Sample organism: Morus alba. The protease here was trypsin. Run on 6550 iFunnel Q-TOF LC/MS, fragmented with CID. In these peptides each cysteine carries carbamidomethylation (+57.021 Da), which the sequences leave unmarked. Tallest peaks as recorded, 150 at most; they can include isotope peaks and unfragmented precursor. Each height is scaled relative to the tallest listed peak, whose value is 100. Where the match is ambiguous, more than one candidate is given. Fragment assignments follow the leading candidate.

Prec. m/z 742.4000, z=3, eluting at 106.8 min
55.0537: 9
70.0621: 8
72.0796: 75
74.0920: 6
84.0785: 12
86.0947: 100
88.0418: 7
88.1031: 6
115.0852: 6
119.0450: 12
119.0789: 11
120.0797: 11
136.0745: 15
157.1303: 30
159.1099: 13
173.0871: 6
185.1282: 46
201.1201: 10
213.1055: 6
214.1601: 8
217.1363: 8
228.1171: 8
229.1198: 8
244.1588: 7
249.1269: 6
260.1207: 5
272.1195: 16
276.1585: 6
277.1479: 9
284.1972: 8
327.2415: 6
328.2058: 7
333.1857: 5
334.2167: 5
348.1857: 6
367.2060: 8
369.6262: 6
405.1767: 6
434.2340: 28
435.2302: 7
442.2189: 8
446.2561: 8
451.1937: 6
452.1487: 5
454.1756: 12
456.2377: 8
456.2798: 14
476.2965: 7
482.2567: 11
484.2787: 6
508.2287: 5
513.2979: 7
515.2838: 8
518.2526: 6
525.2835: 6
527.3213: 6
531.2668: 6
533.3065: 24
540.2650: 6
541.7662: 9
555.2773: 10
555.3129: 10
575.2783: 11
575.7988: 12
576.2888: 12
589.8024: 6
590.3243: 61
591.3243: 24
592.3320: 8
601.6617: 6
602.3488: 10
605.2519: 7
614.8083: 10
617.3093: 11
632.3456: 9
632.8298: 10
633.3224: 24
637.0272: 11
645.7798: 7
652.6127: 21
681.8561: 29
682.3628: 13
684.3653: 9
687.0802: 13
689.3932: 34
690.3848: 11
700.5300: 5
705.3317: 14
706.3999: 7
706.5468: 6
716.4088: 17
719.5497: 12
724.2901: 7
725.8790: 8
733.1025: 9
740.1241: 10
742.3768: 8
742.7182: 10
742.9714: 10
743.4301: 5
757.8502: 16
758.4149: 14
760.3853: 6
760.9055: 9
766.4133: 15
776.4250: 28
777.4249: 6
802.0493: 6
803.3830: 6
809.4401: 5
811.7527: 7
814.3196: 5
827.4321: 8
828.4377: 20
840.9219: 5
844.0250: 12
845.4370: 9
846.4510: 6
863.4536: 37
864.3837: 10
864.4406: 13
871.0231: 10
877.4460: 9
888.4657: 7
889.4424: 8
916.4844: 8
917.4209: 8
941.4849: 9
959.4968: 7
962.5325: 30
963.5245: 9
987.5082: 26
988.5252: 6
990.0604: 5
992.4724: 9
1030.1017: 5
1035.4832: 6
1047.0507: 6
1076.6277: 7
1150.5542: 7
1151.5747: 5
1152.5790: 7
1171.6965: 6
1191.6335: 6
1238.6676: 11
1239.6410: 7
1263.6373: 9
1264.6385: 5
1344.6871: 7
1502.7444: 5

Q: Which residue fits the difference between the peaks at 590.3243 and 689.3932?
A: Peak-to-peak difference 99.0689; matches valine (V), residue mass 99.0684.

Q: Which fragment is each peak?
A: 72.08 -> imm. V, 86.09 -> imm. L/I, 120.08 -> imm. F, 136.07 -> imm. Y, 157.13 -> a2, 185.13 -> b2, 229.12 -> internal-VE, 284.20 -> b3, 333.19 -> y3, 405.18 -> internal-AEGF, 434.23 -> y4, 456.28 -> a5, 484.28 -> b5, 515.28 -> y5-H2O, 527.32 -> a6, 533.31 -> y5, 555.31 -> b6, 590.32 -> y6, 591.32 -> y6 isotope, 592.33 -> y6 2nd isotope, 684.37 -> b7, 689.39 -> y7, 758.41 -> y8-H2O, 776.43 -> y8, 777.42 -> y8 isotope, 827.43 -> y16-NH3 2+, 845.44 -> y9-H2O, 863.45 -> y9, 962.53 -> y10, 987.51 -> b10, 1150.55 -> b11, 1238.67 -> y12, 1263.64 -> b12, 1264.64 -> b12 isotope

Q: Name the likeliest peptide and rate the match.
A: AIVEAAEGFVYLVSSVGVTGTR
ID confidence: confident
Runners-up: none close

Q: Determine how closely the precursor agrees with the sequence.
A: Theory gives m/z 742.3986; the error is then +1.9 ppm.

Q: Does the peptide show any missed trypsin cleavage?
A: None were missed.